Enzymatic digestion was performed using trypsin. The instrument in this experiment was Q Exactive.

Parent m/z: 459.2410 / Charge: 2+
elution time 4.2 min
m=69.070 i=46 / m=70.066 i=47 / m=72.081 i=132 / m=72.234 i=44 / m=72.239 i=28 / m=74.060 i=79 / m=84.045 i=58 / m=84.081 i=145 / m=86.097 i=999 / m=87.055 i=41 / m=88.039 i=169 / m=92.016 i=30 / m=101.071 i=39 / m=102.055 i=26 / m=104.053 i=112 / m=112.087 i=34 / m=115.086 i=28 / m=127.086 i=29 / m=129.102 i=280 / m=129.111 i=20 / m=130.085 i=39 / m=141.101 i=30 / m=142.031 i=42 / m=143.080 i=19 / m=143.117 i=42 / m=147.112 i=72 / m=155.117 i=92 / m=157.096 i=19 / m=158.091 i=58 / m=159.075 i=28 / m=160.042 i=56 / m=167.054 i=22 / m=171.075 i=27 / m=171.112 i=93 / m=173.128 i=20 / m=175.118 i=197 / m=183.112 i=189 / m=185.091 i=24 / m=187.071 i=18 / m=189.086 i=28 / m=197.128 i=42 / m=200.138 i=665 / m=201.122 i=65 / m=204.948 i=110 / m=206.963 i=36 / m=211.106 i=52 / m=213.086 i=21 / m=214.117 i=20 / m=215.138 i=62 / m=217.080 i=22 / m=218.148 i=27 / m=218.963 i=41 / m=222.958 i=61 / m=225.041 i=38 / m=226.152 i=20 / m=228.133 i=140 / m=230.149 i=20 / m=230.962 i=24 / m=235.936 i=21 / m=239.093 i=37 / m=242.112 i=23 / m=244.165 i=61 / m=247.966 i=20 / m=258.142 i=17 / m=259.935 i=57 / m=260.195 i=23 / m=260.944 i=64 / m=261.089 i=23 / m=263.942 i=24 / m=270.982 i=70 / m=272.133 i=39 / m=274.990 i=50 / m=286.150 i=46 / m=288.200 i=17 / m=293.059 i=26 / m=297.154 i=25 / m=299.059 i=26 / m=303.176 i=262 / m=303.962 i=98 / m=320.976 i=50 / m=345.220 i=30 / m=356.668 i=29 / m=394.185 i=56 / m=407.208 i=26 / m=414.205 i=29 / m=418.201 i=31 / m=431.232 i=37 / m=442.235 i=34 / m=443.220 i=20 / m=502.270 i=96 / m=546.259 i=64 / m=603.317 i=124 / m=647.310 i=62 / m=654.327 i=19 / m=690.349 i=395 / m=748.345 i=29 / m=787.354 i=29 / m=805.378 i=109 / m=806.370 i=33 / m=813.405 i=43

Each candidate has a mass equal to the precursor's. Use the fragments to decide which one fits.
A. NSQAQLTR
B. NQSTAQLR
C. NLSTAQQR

Candidate C, NLSTAQQR. Matches among the b and y ions: 1 for A, 2 for B and 7 for C.

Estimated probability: 0.99
Peaks accounted for: y1 +R 175.118; y2 +Q 303.176; y3 +Q 431.232; y4 +A 502.270; y5 +T 603.317; y6 +S 690.349; b2 +NL 228.133; y1-NH3 158.091; y2-NH3 286.150; y3-NH3 414.205; b2-NH3 211.106; b3-H2O 297.154; a1 87.055; a2 200.138; int. ST-H2O 171.075; int. LS-CO 173.128; int. LS-H2O 183.112; int. ST 189.086; int. LS 201.122; Imm-T 74.060; Imm-Q-NH3 84.045; Imm-L/I 86.097; Imm-Q 101.071; Imm-R-NH3 112.087; Imm-R 129.111